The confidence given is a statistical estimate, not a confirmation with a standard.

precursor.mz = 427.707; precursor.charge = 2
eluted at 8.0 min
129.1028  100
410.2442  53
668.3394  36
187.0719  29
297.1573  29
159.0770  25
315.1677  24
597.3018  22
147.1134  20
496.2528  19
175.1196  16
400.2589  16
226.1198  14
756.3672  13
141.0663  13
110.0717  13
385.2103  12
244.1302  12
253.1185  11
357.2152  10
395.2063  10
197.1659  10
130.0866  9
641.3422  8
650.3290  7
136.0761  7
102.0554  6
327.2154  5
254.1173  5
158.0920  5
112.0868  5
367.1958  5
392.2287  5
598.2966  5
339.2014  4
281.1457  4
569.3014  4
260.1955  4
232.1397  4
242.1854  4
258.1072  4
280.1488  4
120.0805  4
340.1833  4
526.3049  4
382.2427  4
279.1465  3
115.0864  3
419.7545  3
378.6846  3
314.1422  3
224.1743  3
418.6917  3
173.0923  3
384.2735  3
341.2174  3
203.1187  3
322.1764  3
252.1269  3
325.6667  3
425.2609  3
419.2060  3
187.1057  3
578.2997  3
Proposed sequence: GEATTYGR
Match confidence: 0.99
Modifications: none | Molecular formula: C35H55N11O14 | Calculated mass: 853.3930 Da | Share of listed intensity explained: 29% | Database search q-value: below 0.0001 | Protein: YcaO domain-containing protein (DVU_1223, Q72CR0) | Precursor neutral mass: 853.399 Da
Peak assignments: 668.34 y6, 187.07 b2, 159.08 a2, 597.30 y5, 496.25 y4, 175.12 y1, 395.21 y3, 650.33 y6-H2O, 136.08 imm(Y), 102.06 imm(E), 158.09 y1-NH3, 112.09 imm(R-NH3), 232.14 y2, 258.11 b3, 325.67 y6-H2O++

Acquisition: Organisms in this study: Nitratidesulfovibrio vulgaris str. Hildenborough and Methanococcus maripaludis S2. Digestion protease: trypsin. Peptides were fragmented with HCD and the spectra were recorded on Orbitrap Exploris 480.